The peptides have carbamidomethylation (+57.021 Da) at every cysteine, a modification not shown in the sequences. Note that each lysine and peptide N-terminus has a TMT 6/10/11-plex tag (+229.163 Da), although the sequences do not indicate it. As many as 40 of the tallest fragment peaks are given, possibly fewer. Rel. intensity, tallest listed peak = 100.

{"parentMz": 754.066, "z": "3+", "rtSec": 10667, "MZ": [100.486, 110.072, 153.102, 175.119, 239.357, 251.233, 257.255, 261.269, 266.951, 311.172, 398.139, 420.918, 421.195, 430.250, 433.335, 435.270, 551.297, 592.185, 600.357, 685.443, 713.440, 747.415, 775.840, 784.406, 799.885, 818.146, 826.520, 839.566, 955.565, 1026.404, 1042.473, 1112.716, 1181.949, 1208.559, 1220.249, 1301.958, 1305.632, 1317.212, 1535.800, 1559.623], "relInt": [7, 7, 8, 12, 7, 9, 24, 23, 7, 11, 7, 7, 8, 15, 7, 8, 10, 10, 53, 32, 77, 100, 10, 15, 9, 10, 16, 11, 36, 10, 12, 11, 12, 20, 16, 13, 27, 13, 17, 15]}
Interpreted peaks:
  175.119 y1+ +R
  551.297 y4+ +NYV
  747.415 y6+ +PV
  1208.559 y10+
  1305.632 y11+ +P
  430.250 b2+ +EA
  600.357 b4+ +IG
  713.440 b5+ +L
  826.520 b6+ +L
  955.565 b7+ +E
  685.443 a5+
  311.172 int(PVN)
Best hit: EAIGLLEPMTNDPVNYVR
Assignment confidence: secure
Modifications: only the fixed ones; Monoisotopic mass: 2259.1772 Da; Explained intensity: 57%; Bonds covered: 9 of 17; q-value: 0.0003; Protein match: 26S proteasome regulatory subunit N2 (MGAL_10B062801, A0A8B6GSK5); Location: 69-86; Observed mass: 2259.176 Da; Order not shown by the fragments: E1-A2, I3-G4, M9-D12, P13-V14, N15-V17

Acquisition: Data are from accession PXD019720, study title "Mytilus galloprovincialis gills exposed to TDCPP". Source species: Mytilus galloprovincialis. Experimental condition: run type: fraction series; material: gills; mixed conditions: control, solvent control (acetone) and TDCPP 10 µg/L at 7 and 28 days; extract: high pH reversed-phase peptide fraction; fraction: fraction 4. The peptides result from digestion with trypsin. The mass spectrometer used for acquisition was LTQ Orbitrap Elite.